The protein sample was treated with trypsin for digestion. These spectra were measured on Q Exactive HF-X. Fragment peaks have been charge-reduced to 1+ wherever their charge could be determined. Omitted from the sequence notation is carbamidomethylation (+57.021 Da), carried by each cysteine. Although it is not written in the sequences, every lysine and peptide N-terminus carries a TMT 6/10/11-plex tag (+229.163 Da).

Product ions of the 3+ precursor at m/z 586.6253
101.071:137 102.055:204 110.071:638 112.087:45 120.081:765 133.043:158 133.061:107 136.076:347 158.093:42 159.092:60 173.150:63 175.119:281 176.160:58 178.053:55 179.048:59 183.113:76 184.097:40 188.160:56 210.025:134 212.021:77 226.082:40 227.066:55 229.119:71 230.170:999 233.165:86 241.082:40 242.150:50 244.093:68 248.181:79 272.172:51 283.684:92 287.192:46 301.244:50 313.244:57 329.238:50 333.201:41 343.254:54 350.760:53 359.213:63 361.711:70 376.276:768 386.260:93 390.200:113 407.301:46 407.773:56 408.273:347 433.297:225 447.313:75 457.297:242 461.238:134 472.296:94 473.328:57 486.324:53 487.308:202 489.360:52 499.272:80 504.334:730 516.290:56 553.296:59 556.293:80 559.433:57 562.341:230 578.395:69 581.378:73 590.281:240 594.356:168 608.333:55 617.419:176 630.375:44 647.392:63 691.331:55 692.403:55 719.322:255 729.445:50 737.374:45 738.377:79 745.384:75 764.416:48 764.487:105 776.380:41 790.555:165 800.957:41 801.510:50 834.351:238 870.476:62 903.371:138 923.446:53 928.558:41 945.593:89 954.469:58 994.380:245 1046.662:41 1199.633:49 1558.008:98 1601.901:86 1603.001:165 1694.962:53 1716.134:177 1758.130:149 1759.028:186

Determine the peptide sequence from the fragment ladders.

Neutral precursor mass: 1756.854 Da, from m/z 586.6253 at charge 3+.

The y ions, taken from the C-terminus, build up from water plus a proton (19.018):
y1 376.276: +357.258 = K(+229.16)
y2 504.334: +128.058 = Q
y3 617.419: +113.085 = L/I
y4 764.487: +147.068 = F
Subtracting the last y ion from MH+: 993.37 = a stretch that the mass alone does not identify

In the b series, reading runs from the N-terminus and begins at a proton (1.007):
b1 390.200: +389.193 = C(+57.02) with the terminal +229.16
b2 461.238: +71.038 = A
b3 590.281: +129.043 = E
b4 719.322: +129.041 = E
b5 834.351: +115.029 = a mass that would fit D
b6 994.380: +160.029 = C(+57.02)

From these steps alone: CAEE[115.029]CFLQK. Mass does not tell L from I, so L stands for either.

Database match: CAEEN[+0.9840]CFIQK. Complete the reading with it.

115.029 = N[+0.9840] (calculated 115.027)
Total: 1756.853 Da calculated, 1756.854 Da from the precursor.

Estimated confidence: confident
Peak annotations:
101.071  imm Q
102.055  imm E
120.081  imm F
133.043  imm C(cam)
230.170  intact tag
376.276  y1
390.200  b1
461.238  b2
486.324  y2-H2O
487.308  y2-NH3
504.334  y2
590.281  b3
617.419  y3
691.331  a4
719.322  b4
764.487  y4
834.351  b5
994.380  b6